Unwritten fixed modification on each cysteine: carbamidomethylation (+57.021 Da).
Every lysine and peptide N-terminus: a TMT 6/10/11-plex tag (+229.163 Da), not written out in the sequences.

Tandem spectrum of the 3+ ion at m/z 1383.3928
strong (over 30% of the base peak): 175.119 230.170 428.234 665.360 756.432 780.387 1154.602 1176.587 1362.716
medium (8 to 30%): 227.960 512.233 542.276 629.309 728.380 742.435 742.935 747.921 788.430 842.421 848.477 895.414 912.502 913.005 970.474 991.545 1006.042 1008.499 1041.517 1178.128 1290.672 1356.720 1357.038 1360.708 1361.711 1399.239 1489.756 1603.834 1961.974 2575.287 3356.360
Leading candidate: M[Oxidation]DNSVNQALKPSQWLSGSQLEAIPALDDFTIER
P(correct): 90%
PTMs: oxidation on M1; Theoretical neutral mass: 4147.1302 Da; Mass error: +6.4 ppm; Intensity explained: 69%; Bond coverage: 10 of 32; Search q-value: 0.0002; From protein: Vitellogenin-1 (Yp1, P02843); Residues: 25-57; Taxon: Drosophila melanogaster; Order taken from the database: M1-K10, P11-L15, S16-L20, A22-I23, P24-A25, F29-E32
Annotation:
| m/z | ion |
|---|---|
| 230.170 | cleaved tag |
| 1176.587 | y_10 |
| 665.360 | y_5 |
| 780.387 | y_6 |
| 175.119 | y_1 |
| 428.234 | b_2-CH4SO |
| 1362.716 | y_12 M+2 |
| 1154.602 | b_9-CH4SO |
| 1361.711 | y_12 M+1 |
| 1360.708 | y_12 |
| 1041.517 | b_8-CH4SO |
| 842.421 | b_6-CH4SO |
| 788.430 | b_10²⁺ |
| 629.309 | b_4-CH4SO |
| 728.380 | b_5-CH4SO |
| 1489.756 | y_13 |
| 1961.974 | y_18 |
| 970.474 | b_7-CH4SO |
| 895.414 | y_7 |
| 1008.499 | y_8 |
| 542.276 | b_3-CH4SO |
| 512.233 | internal-PALDD |

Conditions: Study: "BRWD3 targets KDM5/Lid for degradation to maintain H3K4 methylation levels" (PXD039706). Sample: Drosophila melanogaster. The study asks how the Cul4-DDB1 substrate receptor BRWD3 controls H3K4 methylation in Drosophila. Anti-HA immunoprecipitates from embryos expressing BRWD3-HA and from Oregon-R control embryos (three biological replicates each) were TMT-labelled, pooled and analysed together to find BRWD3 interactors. Recorded for this sample: material: embryos; time: 18-24 h after egg laying; extract: anti-HA immunoprecipitation; mixed conditions: BRWD3-HA IP and Oregon-R control IP, 3 replicates each. The enzyme used for digestion was trypsin. Tandem mass spectra were obtained on Orbitrap Fusion by means of HCD fragmentation.